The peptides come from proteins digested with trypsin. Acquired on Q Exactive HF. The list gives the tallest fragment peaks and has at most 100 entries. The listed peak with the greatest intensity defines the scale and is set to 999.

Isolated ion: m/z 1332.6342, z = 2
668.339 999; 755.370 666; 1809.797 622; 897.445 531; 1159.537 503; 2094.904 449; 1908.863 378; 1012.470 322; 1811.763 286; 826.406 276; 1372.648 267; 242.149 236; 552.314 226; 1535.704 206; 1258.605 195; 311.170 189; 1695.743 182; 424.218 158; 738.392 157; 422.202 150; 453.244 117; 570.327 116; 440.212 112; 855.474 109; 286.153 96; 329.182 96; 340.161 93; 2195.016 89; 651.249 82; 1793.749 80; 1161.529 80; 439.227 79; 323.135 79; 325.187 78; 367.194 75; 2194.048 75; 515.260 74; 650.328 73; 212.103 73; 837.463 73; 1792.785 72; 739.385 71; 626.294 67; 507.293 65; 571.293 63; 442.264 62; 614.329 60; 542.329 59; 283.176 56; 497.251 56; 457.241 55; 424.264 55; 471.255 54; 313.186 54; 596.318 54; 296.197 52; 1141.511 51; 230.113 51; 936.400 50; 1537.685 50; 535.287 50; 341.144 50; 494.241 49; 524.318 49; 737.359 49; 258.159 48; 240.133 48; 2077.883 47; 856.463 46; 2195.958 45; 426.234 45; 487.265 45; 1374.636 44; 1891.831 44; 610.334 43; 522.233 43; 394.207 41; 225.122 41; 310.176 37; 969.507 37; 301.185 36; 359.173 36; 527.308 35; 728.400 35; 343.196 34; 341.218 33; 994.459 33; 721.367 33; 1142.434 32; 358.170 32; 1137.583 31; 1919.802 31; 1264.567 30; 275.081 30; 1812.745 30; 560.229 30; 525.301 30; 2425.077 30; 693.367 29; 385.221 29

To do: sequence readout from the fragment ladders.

Neutral mass 2663.254 Da (precursor m/z 1332.6342, 2+).

y-ion ladder, read starting at the C-terminus, from H2O plus a proton (19.018):
y2 310.176: +291.158 = maybe K + Y; order not shown
y3 367.194: +57.018 = G
y4 424.218: +57.024 = G
y6 668.339: +244.121 = maybe F + P, or L/I + M; order not shown
y7 755.370: +87.031 = S
y8 826.406: +71.036 = A
y9 897.445: +71.039 = A
y10 1012.470: +115.025 = D
y11 1159.537: +147.067 = F
y12 1258.605: +99.068 = V
y13 1372.648: +114.043 = N
y14 1535.704: +163.056 = Y
y15 1695.743: +160.039 = C(+57.02)
y16 1809.797: +114.054 = N
y17 1908.863: +99.066 = V
Difference between MH+ and the last y ion: 755.40 = an open gap

b ladder as read from the N-terminus, with a proton (1.007) as the base:
b2 242.149: +241.142 = maybe L/I + Q; order not shown
b3 313.186: +71.037 = A
b5 471.255: +158.069 = maybe A + S, or G + T; order not shown
b6 570.327: +99.072 = V
b8 855.474: +285.147 = maybe E + R, or V + W; order not shown
b9 969.507: +114.033 = N

Joining the ladders at b 570.327 and y 1908.863: 186.08 = W

Together the steps give <241.142>A<158.069>VWVNC(+57.02)YNVFDAAS<244.121>GG<291.158>, with each open stretch written as its mass.

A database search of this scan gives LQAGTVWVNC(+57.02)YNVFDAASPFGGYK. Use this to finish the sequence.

241.142 = LQ (calculated 241.143)
158.069 = GT (calculated 158.069)
244.121 = PF (calculated 244.121)
291.158 = YK (calculated 291.158)
Whole peptide: calculated 2663.248 Da, measured 2663.254.

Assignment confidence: firm, 99%
Peak identities: y6+ 668.339, y7+ 755.370, y16+ 1809.797, y9+ 897.445, y11+ 1159.537, y17+ 1908.863, y10+ 1012.470, y8+ 826.406, y13+ 1372.648, b2+ 242.149, b6-H2O+ 552.314, y14+ 1535.704, y12+ 1258.605, y15+ 1695.743, y4+ 424.218, b7-H2O+ 738.392, b5-H2O+ 453.244, b6+ 570.327, b8+ 855.474, internal-VW 286.153, internal-AGTV 329.182, y3+ 367.194, internal-AGT-H2O 212.103, b8-H2O+ 837.463, a6+ 542.329, b5+ 471.255, b3+ 313.186, internal-AGT 230.113, y7-H2O+ 737.359, internal-VW-CO 258.159, y17-NH3+ 1891.831, internal-PFGGY 522.233, b2-NH3+ 225.122, y2+ 310.176, b9+ 969.507, internal-PFGG 359.173, y10-H2O+ 994.459, internal-QAGT 358.170, internal-NC(+57.02) 275.081, internal-WVNC(+57.02) 560.229, internal-VWV 385.221